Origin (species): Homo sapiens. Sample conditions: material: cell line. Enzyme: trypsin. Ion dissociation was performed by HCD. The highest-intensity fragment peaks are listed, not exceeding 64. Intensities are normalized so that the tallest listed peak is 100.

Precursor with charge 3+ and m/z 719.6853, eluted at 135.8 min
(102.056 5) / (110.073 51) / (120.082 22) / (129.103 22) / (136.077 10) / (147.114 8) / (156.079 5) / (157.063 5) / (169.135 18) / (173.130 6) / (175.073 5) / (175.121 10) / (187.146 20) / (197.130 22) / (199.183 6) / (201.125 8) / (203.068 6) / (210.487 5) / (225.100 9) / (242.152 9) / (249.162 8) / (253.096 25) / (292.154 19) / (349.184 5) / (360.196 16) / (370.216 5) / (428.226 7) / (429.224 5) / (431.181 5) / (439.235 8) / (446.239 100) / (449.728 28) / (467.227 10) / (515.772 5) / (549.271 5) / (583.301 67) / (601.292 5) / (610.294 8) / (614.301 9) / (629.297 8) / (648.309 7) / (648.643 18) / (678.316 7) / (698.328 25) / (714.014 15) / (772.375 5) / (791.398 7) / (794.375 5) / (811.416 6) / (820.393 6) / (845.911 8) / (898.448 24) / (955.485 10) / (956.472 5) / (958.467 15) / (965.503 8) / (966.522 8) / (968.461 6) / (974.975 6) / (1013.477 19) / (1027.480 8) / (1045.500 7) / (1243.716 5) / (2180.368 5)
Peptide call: TLDHFSSLGSVDSLDHPSSR, 99%
PTMs: none | Elemental formula: C91H141N27O34 | Theoretical neutral mass: 2156.0134 Da | Cleavages seen: 13 of 19 | Protein's organism: Homo sapiens
Fragment annotation: 446.239 is y(4), 583.301 is y(5), 110.073 is immonium H, 449.728 is y(8)(2+), 253.096 is internal-DH, 698.328 is y(6), 898.448 is y(8), 120.082 is immonium F, 197.130 is b(2)-H2O, 187.146 is a(2), 292.154 is y(5)(2+), 1013.477 is y(9), 714.014 is parent-NH3(3+), 958.467 is b(9), 175.121 is y(1), 467.227 is b(4), 614.301 is b(5), 225.100 is internal-DH-CO, 1027.480 is b(10)-H2O, 201.125 is internal-SL, 439.235 is a(4), 845.911 is y(16)(2+), 1045.500 is b(10), 648.309 is y(18)(3+), 428.226 is y(4)-H2O, 203.068 is internal-DS, 811.416 is y(7), 173.130 is internal-SL-CO, 794.375 is y(7)-NH3, 431.181 is internal-DSLD, 772.375 is y(15)(2+), 157.063 is internal-SS-H2O, 349.184 is y(3), 175.073 is internal-SS